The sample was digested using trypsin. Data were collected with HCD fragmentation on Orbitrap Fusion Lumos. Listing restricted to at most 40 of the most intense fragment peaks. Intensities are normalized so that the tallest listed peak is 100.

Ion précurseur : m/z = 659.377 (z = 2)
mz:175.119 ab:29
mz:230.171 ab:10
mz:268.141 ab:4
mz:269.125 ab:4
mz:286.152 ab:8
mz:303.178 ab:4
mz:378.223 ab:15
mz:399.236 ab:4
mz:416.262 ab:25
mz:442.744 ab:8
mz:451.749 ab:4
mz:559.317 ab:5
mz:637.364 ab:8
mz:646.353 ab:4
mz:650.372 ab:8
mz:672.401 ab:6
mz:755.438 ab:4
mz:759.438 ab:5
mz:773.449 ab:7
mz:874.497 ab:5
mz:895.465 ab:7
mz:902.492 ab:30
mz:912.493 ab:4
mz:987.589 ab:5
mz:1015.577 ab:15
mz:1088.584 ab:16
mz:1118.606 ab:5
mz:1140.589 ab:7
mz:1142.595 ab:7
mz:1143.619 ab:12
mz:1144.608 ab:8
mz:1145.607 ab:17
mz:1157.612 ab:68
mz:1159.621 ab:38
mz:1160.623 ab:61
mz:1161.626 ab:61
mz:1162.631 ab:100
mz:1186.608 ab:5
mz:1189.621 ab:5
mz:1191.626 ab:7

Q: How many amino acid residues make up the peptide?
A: Length: 8 residues.

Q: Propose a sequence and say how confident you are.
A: [TMTpro]-TH[Oxidation]LTELQR (prob. 90%)

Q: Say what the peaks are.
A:
y(1)	175.119
y(2)-NH3	286.152
y(2)	303.178
b(4)-H2O 2+	378.223
y(3)-NH3	399.236
y(3)	416.262
b(5)-H2O 2+	442.744
b(5) 2+	451.749
b(2)	559.317
y(5)	646.353
precursor-H2O 2+	650.372
b(3)	672.401
b(4)-H2O	755.438
y(6)	759.438
b(4)	773.449
a(5)	874.497
y(7)-NH3	895.465
b(5)	902.492
y(7)	912.493
b(6)	1015.577

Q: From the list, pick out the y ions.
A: y1, y2, y3, y5, y6 and y7.

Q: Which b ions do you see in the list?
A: b2, b3, b4, b5 and b6.

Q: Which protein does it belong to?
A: 2-oxoglutarate dehydrogenase complex component E1 (Ogdh, Q60597), residues 1001 to 1008.

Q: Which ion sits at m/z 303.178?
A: m/z 303.178 is assigned as y(2), that is, the last 2 residues (QR), charge 1+.